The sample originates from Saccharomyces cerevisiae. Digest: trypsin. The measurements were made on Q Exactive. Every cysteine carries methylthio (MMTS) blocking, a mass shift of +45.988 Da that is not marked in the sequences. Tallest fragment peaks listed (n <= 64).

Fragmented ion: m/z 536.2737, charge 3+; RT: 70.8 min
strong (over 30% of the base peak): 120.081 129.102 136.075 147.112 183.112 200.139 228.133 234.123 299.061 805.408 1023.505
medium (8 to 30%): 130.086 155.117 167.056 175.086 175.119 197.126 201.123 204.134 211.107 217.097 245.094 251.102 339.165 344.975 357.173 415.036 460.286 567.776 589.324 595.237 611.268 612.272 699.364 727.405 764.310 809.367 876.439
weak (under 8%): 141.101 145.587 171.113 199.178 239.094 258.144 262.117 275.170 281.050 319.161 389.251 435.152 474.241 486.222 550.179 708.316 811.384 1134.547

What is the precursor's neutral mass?
1605.799 Da; that is (m/z − 1.00728) times 3.

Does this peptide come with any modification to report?
No, none.

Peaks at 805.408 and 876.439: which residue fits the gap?
gap=71.031; residue=alanine (A); residue mass=71.037

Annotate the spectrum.
  200.139 a2
  120.081 immonium F
  129.102 y1-H2O
  805.408 y7
  1023.505 y9
  147.112 y1
  228.133 b2
  876.439 y8
  211.107 b2-NH3
  130.086 y1-NH3
  339.165 b3-H2O
  357.173 b3
  567.776 y10-NH3^2
  460.286 y4
  589.324 y5
  1134.547 y10-NH3
  389.251 y3

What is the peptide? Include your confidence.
{"NIEVQFASEEANKK": "99%"}

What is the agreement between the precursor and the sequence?
The calculated m/z is 536.2739, so the error is -0.4 ppm.

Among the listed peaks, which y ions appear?
y1, y3, y4, y5, y7, y8 and y9.